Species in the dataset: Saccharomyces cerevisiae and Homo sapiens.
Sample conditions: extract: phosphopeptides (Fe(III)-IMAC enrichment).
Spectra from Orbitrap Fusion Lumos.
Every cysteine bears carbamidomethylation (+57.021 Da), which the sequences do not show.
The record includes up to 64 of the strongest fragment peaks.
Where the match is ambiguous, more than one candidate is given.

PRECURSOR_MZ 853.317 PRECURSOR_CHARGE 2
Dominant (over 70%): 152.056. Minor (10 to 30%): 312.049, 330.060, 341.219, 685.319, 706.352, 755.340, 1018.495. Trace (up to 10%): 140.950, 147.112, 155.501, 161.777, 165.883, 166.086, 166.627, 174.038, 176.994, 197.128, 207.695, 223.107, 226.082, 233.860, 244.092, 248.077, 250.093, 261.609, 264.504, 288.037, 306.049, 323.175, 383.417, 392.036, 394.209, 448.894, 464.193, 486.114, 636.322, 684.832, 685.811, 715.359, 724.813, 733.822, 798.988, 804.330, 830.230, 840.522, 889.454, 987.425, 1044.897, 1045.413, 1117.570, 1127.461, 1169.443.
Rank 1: not identified
Observed mass: 1704.619 Da